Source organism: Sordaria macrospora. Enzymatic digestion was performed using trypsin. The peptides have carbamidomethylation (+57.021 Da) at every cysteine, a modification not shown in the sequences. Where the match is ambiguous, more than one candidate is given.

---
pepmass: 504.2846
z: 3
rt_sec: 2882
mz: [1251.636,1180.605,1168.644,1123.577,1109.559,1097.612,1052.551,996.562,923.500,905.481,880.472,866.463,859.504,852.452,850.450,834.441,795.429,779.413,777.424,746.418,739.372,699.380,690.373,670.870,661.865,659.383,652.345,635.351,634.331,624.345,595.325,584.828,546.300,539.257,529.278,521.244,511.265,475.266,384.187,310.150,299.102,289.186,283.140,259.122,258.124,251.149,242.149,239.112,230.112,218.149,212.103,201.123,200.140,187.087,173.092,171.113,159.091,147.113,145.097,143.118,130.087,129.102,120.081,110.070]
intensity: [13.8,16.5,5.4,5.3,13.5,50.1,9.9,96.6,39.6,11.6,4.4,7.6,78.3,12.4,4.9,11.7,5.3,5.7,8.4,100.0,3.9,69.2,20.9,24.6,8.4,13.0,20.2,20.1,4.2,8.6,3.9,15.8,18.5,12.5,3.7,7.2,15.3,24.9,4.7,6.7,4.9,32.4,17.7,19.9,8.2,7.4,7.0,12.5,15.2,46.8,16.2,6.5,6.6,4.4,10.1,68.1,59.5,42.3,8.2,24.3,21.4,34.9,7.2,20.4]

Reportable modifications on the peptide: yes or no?
Modifications to report: none.

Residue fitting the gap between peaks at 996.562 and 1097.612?
Observed difference: 101.050. Matching residue: threonine (T). Residue mass: 101.048.

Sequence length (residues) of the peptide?
It contains 15 residues.

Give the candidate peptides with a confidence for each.
LGATATHLSLAWAAK [secure]

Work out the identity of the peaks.
immonium H 110.070
y1-H2O 129.102
y1-NH3 130.087
a2 143.118
y3^2 145.097
y1 147.113
immonium W 159.091
b2 171.113
int(AT) 173.092
y2-H2O 200.140
y2-NH3 201.123
int(GAT-H2O) 212.103
y2 218.149
int(GAT) 230.112
int(TH) 239.112
b3 242.149
int(HL) 251.149
int(AW) 258.124
y3 289.186
int(ATH) 310.150
y4 475.266
y5-NH3 529.278
y5 546.300
y11^2 584.828
a7 624.345
b7-H2O 634.331
y12^2 635.351
b7 652.345
y6 659.383
y13-H2O^2 661.865
y13^2 670.870
y14-H2O^2 690.373
y14^2 699.380
y7 746.418
b9-H2O 834.441
b9 852.452
y8 859.504
y9 996.562
y10 1097.612
y11 1168.644

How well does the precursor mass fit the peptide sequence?
Compared with the calculated m/z (504.2841), the error amounts to +1.1 ppm.

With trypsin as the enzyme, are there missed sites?
Missed cleavages: none.

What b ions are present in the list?
b2, b3, b7 and b9.